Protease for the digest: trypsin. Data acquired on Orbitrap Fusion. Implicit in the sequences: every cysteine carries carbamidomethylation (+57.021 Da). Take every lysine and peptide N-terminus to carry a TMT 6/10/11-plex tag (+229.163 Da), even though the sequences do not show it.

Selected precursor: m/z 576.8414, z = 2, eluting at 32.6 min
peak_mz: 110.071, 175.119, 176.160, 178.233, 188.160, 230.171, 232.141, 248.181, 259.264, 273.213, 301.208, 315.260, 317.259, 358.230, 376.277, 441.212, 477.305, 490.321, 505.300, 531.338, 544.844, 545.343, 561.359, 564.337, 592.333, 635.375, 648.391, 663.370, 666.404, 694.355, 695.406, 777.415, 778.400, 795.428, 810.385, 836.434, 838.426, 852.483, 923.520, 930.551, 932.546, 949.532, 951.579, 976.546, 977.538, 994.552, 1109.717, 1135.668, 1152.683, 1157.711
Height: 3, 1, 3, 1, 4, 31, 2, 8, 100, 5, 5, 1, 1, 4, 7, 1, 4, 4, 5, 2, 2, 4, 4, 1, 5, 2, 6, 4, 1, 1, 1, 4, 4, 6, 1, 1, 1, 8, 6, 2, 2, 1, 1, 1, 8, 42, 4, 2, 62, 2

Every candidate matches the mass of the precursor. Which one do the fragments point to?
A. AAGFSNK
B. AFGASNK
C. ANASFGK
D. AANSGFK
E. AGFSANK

AGFSANK (E). Matched b and y fragment ions: 6 for A, 8 for B, 4 for C, 4 for D and 11 for E.

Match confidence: 99%
Peak assignments:
* 230.171 = whole tag
* 273.213 = a1
* 301.208 = b1
* 358.230 = b2
* 376.277 = y1
* 477.305 = a3
* 490.321 = y2
* 505.300 = b3
* 561.359 = y3
* 564.337 = a4
* 592.333 = b4
* 635.375 = a5
* 648.391 = y4
* 663.370 = b5
* 777.415 = b6
* 852.483 = y6
* 1152.683 = precursor